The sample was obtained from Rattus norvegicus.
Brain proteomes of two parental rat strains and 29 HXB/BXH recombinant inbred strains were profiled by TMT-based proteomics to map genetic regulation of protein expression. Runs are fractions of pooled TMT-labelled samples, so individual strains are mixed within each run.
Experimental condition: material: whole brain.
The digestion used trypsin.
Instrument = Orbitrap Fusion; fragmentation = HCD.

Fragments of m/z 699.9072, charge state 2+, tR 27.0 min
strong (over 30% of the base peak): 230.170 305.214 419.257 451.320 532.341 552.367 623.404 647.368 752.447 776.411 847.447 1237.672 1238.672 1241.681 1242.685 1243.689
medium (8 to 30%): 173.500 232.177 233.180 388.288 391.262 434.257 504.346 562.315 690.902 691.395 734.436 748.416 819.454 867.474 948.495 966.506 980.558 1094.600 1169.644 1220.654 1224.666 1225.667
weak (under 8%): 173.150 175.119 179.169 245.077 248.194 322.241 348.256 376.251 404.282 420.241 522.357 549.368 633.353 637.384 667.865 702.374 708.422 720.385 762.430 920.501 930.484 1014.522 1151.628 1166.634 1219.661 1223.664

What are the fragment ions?
b3 (647.368); b1 (419.257); y1 (451.320); b4 (776.411); cleaved tag (305.214); y2 (552.367); y3 (623.404); y4 (752.447); b5 (847.447); b2 (532.341); y5 (867.474); b6 (948.495); a2 (504.346); a4 (748.416); a1 (391.262); y6 (980.558); p-H2O++ (690.902); p-NH3++ (691.395); y4-H2O (734.436); a5 (819.454); b6-H2O (930.484); a6 (920.501); int DE (245.077)

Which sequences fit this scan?
[TMTpro]-NIDEATK[TMTpro], 0.99

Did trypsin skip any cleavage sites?
None.

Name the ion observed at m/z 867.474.
What appears at m/z 867.474 is y5, namely the last 5 residues (DEATK), charge 1+.

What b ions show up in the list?
b1, b2, b3, b4, b5 and b6.